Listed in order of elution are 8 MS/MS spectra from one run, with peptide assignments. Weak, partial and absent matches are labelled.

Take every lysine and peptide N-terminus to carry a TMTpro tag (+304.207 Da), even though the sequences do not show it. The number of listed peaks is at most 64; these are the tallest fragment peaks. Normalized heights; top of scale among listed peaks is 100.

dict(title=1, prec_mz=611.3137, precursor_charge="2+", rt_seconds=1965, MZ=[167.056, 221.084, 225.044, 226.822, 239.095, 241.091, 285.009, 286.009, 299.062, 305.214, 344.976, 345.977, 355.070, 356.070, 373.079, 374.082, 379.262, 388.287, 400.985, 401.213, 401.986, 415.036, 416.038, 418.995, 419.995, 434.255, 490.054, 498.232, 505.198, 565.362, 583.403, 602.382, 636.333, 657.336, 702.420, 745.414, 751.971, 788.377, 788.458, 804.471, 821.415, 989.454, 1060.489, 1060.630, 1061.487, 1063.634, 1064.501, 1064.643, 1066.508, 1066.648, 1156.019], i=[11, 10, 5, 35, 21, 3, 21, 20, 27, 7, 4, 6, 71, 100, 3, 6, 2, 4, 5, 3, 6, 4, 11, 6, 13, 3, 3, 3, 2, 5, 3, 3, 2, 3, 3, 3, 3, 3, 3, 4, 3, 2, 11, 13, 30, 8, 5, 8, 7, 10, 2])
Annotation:
- y3, 401.213
- y6, 657.336
- y7, 788.377
- b1, 434.255
- b3, 636.333
- b5, 821.415
- y4-17, 498.232
- cleaved tag, 305.214
Putative peptide: EMAANPER
How sure: 0.90

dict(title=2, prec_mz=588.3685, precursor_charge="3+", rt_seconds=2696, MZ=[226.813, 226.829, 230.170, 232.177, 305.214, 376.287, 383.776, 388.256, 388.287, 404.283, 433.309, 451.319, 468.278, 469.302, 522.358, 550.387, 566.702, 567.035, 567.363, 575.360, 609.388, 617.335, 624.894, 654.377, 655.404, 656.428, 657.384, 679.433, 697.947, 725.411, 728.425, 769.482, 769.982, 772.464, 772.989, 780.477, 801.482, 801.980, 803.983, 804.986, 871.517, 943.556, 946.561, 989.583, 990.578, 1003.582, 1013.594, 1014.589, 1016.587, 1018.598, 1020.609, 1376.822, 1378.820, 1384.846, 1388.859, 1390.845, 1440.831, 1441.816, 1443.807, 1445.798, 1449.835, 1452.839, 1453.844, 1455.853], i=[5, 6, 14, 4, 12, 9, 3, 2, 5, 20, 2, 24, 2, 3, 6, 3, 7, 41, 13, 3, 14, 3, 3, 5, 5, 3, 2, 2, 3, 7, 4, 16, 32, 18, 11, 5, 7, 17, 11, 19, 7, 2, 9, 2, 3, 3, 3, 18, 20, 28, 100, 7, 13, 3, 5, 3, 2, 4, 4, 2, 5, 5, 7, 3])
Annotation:
- y1, 451.319
- y2, 550.387
- y3, 679.433
- y4, 780.477
- y6^2, 656.428
- y1-18, 433.309
- precursor-64^3, 567.035
- cleaved tag, 305.214
Putative peptide: M(ox)KVTEVK
How sure: 0.90

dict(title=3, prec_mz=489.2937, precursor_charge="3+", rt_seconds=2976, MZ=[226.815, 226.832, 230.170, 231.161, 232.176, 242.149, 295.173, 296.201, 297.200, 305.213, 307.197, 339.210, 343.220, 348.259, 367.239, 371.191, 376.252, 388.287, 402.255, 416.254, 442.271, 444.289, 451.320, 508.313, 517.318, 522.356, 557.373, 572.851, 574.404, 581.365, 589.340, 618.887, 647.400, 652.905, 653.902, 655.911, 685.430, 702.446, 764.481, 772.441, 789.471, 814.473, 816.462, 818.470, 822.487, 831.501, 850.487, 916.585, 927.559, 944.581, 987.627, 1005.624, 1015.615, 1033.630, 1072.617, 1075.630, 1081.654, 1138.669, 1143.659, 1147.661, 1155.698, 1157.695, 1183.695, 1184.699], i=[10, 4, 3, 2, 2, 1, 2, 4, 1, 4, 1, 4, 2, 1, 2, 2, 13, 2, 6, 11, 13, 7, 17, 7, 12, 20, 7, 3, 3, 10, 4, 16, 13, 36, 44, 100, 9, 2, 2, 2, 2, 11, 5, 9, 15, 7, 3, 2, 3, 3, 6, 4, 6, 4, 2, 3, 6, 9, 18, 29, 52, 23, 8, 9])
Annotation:
- y1, 451.320
- y3^2, 339.210
- b1, 442.271
- b2, 589.340
- b2^2, 295.173
- cleaved tag, 305.213
Putative peptide: HFISPEK
How sure: 0.75

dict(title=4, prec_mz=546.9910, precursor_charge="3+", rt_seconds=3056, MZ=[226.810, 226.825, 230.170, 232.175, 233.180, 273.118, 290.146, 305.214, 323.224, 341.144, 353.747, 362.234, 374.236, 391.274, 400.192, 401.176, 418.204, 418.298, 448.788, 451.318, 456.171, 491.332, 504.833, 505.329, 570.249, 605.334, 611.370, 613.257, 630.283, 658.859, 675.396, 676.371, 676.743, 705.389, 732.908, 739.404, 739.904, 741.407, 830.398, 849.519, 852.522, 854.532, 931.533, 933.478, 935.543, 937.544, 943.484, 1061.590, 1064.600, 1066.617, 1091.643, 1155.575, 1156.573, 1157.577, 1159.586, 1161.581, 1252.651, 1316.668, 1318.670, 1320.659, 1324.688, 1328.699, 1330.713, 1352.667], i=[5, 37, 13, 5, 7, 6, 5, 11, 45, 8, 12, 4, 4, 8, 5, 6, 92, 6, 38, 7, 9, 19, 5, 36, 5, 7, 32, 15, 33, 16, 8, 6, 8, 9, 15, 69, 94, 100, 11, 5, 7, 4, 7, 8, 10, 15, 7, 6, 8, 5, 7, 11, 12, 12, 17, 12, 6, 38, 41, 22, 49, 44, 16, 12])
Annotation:
- y3^2, 353.747
- y8, 1091.643
- b1, 362.234
- b3, 605.334
- b4, 676.371
- b7, 933.478
- cleaved tag, 305.214
Putative peptide: GWGAAADVKR
How sure: 0.90

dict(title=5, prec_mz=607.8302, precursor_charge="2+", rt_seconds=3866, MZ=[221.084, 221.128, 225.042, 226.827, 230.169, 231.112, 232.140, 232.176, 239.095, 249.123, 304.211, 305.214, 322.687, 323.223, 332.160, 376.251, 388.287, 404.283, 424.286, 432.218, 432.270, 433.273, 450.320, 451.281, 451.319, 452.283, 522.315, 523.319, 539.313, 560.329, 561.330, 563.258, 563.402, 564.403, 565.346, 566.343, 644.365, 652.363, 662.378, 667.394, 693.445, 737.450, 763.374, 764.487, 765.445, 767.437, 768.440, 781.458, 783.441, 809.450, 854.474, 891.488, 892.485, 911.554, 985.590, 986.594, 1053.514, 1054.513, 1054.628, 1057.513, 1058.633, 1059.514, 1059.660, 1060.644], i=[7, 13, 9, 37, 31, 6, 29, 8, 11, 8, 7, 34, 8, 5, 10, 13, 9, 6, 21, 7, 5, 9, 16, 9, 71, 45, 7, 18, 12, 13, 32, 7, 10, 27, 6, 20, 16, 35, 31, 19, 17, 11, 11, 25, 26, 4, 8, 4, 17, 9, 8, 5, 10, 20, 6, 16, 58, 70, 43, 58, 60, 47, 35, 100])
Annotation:
- y2, 232.140
- y4, 432.218
- y5, 563.258
- y7, 763.374
- b1, 452.283
- b2, 539.313
- b4, 783.441
- b5, 854.474
- a1, 424.286
- cleaved tag, 305.214
Putative peptide: FSIMAEGR
How sure: 0.90

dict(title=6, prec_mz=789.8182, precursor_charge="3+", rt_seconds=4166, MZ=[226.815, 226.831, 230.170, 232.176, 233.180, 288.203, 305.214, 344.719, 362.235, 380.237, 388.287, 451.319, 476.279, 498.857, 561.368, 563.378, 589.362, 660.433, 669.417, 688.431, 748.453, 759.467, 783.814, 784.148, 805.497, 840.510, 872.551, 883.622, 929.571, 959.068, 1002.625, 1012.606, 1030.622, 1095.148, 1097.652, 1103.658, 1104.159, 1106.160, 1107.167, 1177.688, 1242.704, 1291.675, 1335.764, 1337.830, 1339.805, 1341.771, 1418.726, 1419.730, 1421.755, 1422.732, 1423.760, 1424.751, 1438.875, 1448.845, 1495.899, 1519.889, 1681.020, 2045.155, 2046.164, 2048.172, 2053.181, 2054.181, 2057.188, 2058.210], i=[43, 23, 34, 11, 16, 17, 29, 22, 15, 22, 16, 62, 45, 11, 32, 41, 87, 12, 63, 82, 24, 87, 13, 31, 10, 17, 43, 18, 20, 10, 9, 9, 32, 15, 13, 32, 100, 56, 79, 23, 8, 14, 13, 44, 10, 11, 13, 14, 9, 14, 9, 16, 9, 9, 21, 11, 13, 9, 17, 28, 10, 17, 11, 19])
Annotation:
- y1, 451.319
- y2, 883.622
- y3^2, 498.857
- y4^2, 563.378
- y6, 1337.830
- y6^2, 669.417
- y7, 1438.875
- y8, 1495.899
- y8^2, 748.453
- y10^2, 840.510
- b1, 362.235
- b2, 476.279
- b3, 589.362
- b4, 688.431
- b5, 759.467
- b6, 872.551
- b7, 929.571
- b8, 1030.622
- b10, 1242.704
- b13^2, 959.068
- b8-18, 1012.606
- a3, 561.368
- a4, 660.433
- a8, 1002.625
- precursor-18^3, 783.814
- precursor-17^3, 784.148
- cleaved tag, 305.214
Putative peptide: GNIVALGTPDELKK
How sure: 0.99

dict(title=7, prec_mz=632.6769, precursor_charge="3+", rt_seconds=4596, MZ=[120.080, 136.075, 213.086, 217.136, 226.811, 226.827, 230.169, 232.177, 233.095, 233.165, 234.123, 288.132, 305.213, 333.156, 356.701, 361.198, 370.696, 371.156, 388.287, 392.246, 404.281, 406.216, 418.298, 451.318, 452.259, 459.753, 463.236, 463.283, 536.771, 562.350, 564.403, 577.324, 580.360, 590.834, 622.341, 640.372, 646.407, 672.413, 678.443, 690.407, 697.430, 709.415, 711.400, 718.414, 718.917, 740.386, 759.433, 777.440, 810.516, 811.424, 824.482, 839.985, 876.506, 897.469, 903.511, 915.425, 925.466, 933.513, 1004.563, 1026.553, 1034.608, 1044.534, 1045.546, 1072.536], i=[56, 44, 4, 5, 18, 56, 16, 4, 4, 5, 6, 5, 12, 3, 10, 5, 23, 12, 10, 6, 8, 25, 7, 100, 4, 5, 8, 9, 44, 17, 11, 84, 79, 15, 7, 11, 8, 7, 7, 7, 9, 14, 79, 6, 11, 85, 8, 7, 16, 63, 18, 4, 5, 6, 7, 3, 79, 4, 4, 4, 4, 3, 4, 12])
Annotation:
- y1, 451.318
- y2, 580.360
- y3, 711.400
- y4, 824.482
- b1, 392.246
- b2, 463.283
- b4, 577.324
- b5, 740.386
- b6, 811.424
- b7, 925.466
- b8, 1072.536
- y2-18, 562.350
- a7, 897.469
- a8, 1044.534
- int ANF, 333.156
- Imm-F, 120.080
- Imm-Y, 136.075
- cleaved tag, 305.213
- a8 M+1, 1045.546
Putative peptide: SAGGYANFLMEK
How sure: 0.99

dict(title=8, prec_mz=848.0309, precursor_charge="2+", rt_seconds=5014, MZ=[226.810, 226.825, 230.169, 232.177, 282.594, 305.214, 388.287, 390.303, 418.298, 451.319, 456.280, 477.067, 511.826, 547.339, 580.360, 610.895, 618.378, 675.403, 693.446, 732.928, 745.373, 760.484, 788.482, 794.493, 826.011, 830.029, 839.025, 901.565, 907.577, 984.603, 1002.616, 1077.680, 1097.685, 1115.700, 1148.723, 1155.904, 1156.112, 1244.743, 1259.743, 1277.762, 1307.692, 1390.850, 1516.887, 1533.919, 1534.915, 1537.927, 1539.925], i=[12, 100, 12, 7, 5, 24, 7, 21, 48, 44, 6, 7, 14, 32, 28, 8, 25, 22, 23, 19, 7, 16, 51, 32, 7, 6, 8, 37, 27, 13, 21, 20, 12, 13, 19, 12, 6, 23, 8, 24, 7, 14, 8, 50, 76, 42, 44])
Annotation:
- y1, 451.319
- y2, 580.360
- y3, 693.446
- y4, 794.493
- y5, 907.577
- y7, 1077.680
- y8, 1148.723
- y9, 1277.762
- b1, 418.298
- b2, 547.339
- b3, 618.378
- b4, 675.403
- b5, 788.482
- b6, 901.565
- b7, 1002.616
- b8, 1115.700
- b9, 1244.743
- y9-18, 1259.743
- b7-18, 984.603
- b8-18, 1097.685
- a1, 390.303
- a5, 760.484
- precursor-18^2, 839.025
- cleaved tag, 305.214
Putative peptide: IEAGLLTLEK
How sure: 0.99

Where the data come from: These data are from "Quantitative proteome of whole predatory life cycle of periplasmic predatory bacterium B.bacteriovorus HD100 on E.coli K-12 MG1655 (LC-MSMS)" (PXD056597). The sample originates from Bdellovibrio bacteriovorus HD100. The sample: strain: HD100 and K-12 MG1655; material: cell pellet; genotype: wild type; medium: Ca/HEPES buffer. For digestion, trypsin was used. Run on Orbitrap Fusion Lumos.